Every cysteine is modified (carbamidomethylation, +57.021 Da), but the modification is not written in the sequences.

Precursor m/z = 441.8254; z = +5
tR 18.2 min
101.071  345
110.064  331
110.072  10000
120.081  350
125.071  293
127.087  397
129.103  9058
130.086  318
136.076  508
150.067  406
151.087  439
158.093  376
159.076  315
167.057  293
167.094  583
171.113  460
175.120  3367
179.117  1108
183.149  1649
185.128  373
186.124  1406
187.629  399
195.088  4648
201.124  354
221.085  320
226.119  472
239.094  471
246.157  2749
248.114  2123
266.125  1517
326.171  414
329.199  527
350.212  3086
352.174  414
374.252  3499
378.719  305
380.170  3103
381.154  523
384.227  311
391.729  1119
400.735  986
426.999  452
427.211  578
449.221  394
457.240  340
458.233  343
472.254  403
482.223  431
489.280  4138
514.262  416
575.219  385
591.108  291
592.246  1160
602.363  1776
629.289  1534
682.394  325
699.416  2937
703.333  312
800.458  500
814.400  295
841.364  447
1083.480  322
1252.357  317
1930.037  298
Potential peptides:
#1 HGANPDLRDEDGKTPLDKAR, almost certain, 99%
Mods: none | Chemical formula: C91H149N31O33 | Calculated mass: 2204.0934 Da | Precursor error: -1.3 ppm | Explained intensity: 69% | Backbone bonds with an ion: 12 of 19 | From protein: E3 ubiquitin-protein ligase HECTD1 (HECTD1, Q9ULT8) | Location: 449-468 | Organism: Homo sapiens
Peak annotations: y(1) (175.120); y(2) (246.157); y(3) (374.252); y(3)^2+ (187.629); y(4) (489.280); y(5) (602.363); y(6) (699.416); y(6)^2+ (350.212); y(7) (800.458); y(7)^2+ (400.735); y(9)^3+ (329.199); b(2) (195.088); b(3) (266.125); b(4) (380.170); b(6) (592.246); b(13)^2+ (703.333); y(1)-NH3 (158.093); y(3)-NH3^2+ (179.117); y(4)-NH3 (472.254); y(6)-NH3 (682.394); y(7)-H2O^2+ (391.729); b(3)-H2O (248.114); b(6)-NH3 (575.219); a(2) (167.094); a(4) (352.174); int(GK) (186.124); int(PDL) (326.171); int(GKTP) (384.227); int(LRDE) (514.262); imm(H) (110.072)

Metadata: Material from Homo sapiens was analysed. Experimental condition: material: peripheral blood mononuclear cells; treatment: inflammatory stimulation; extract: cytoplasmic protein fraction; method: Q Exactive, shotgun LC-MS/MS. Digestion protease: trypsin. Fragmentation = HCD.